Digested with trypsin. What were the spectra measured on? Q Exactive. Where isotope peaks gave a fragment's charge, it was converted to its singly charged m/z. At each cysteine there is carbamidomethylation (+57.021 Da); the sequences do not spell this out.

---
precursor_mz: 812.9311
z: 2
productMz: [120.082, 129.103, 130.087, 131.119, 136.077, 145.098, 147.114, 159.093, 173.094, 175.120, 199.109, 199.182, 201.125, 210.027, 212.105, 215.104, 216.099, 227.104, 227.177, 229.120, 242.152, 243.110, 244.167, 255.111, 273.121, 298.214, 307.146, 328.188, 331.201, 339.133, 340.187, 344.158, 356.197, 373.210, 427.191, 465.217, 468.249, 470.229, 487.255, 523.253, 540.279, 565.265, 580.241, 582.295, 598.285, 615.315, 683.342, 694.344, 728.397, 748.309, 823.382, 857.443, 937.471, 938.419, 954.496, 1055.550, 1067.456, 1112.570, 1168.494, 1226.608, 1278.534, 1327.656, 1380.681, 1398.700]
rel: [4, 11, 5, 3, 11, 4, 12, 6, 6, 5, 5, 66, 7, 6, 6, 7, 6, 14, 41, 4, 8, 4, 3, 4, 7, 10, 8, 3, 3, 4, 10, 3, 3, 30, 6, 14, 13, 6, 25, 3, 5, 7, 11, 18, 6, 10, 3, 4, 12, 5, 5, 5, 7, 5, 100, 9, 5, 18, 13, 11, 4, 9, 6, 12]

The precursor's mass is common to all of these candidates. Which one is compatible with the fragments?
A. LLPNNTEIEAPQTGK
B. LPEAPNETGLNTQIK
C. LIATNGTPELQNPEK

The answer is LIATNGTPELQNPEK, option C.

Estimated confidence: near certain
Peak identities: {"129.103": "y1-H2O", "130.087": "y1-NH3", "145.098": "internal AT-CO", "147.114": "y1", "173.094": "internal AT", "199.109": "internal TP", "199.182": "a2", "212.105": "internal NP", "216.099": "internal TN", "227.104": "internal PE", "227.177": "b2", "242.152": "internal LQ", "243.110": "internal QN", "255.111": "internal TNG-H2O", "273.121": "internal TNG", "298.214": "b3", "340.187": "internal PEL", "344.158": "internal ATNG", "356.197": "internal LQN", "373.210": "y3", "468.249": "internal PELQ", "470.229": "y4-NH3", "487.255": "y4", "582.295": "internal PELQN", "598.285": "y5-NH3", "615.315": "y5", "728.397": "y6", "857.443": "y7", "937.471": "y8-NH3", "954.496": "y8", "1055.550": "y9", "1112.570": "y10", "1226.608": "y11", "1327.656": "y12", "1380.681": "y13-H2O", "1398.700": "y13"}